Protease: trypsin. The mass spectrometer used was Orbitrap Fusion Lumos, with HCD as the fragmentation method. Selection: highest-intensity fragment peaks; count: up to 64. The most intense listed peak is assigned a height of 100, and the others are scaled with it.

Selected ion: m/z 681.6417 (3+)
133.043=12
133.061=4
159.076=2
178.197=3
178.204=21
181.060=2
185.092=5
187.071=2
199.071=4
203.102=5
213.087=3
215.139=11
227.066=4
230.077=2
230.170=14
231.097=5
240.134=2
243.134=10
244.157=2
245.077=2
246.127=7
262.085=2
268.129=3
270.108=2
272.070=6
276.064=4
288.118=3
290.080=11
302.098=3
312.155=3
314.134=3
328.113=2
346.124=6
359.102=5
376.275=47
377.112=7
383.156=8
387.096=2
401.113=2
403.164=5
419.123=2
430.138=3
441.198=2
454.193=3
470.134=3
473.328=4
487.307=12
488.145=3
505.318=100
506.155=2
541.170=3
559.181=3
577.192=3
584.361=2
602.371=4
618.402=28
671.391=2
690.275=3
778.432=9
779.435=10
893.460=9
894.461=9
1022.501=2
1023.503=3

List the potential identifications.
IEC(cam)ESAETTEDC(cam)IEK(tmt)
P(correct): 99%

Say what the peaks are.
- Imm-C(cam), 133.04
- SA internal, 159.08
- TT-18 internal, 185.09
- TT internal, 203.10
- ET-18 internal, 213.09
- a2, 215.14
- ED-18 internal, 227.07
- whole tag, 230.17
- ET internal, 231.10
- b2, 243.13
- y2-18^2, 244.16
- ED internal, 245.08
- EC(cam)-28 internal, 262.09
- ESA-18 internal, 270.11
- EC(cam)-18 internal, 272.07
- DC(cam) internal, 276.06
- ESA internal, 288.12
- EC(cam) internal, 290.08
- TED-18 internal, 328.11
- TED internal, 346.12
- C(cam)ES-18 internal, 359.10
- y1, 376.28
- C(cam)ES internal, 377.11
- EC(cam)E-18 internal, 401.11
- b3, 403.16
- EC(cam)E internal, 419.12
- y2-18, 487.31
- y2, 505.32
- EC(cam)ES internal, 506.16
- y3, 618.40
- b6, 690.28
- y4, 778.43
- y5, 893.46
- y5 M+1, 894.46
- y6, 1022.50
- y6 M+1, 1023.50

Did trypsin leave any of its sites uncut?
No site was missed.

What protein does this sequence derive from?
Serotransferrin (Tf, Q921I1), residues 384 to 398; number of other genes with the same peptide: 1.

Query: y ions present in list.
y1, y2, y3, y4, y5 and y6.

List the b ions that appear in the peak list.
b2, b3 and b6.